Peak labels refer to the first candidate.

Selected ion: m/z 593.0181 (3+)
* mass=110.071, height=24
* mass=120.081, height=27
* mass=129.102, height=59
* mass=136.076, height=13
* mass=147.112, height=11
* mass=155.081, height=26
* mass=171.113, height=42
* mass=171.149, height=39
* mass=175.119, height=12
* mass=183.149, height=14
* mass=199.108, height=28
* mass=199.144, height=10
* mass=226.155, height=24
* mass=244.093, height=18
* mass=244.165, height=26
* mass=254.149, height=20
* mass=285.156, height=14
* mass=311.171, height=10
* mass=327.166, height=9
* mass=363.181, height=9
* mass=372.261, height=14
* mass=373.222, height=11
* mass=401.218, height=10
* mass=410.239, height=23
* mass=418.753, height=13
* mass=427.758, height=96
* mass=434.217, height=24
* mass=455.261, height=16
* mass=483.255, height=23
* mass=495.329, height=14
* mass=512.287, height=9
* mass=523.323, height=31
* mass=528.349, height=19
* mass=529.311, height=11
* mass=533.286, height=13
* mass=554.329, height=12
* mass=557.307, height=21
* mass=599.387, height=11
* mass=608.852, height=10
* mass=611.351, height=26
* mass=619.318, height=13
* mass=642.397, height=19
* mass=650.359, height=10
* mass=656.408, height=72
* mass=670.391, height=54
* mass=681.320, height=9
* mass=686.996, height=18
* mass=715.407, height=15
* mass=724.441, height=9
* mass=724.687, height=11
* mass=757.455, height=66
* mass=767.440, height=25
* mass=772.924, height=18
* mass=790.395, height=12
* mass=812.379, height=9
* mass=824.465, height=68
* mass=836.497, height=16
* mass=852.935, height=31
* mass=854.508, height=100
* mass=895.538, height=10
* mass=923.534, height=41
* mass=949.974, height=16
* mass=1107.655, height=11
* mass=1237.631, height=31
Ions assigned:
120.08,immonium F
129.10,y1-18
147.11,y1
155.08,internal-PG
171.11,internal-PT-28
199.11,internal-PT
226.16,y2-18
244.17,y2
254.15,internal-PGV
285.16,internal-GAGV
311.17,internal-PGVG
327.17,internal-PTGA
372.26,y3
373.22,a4
401.22,b4
410.24,internal-PGVGV
418.75,y9-18^2
427.76,y9^2
483.26,internal-PTGAGV
523.32,internal-PGVGVL
528.35,y5
529.31,a6
554.33,y12^2
557.31,b6
599.39,y6
642.40,a7
656.41,y7
670.39,b7
757.46,y8
767.44,b8
824.47,b9
836.50,y9-18
854.51,y9
895.54,a10
923.53,b10
1107.66,y12
Top candidate: FPGVGVLPGVPTGAGVKPK
ID confidence: 99%
Modified residues: none; Elemental formula: C84H137N21O21; Calculated mass: 1776.0298 Da; Matched intensity: 70%; Backbone bonds with an ion: 13 of 18; Species: Homo sapiens; Observed mass: 1776.032 Da

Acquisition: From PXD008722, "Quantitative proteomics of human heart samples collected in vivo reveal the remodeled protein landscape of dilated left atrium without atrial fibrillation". This sample is of Homo sapiens origin. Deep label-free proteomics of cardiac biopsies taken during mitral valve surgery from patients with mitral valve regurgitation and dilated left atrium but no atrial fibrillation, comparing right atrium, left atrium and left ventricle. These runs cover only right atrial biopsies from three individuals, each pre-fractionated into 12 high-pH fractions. Conditions of this sample: material: right atrium biopsy; clinical group: mitral valve regurgitation; fraction: 6. enzyme=trypsin. Fragmentation was carried out by HCD, with Q Exactive as the instrument.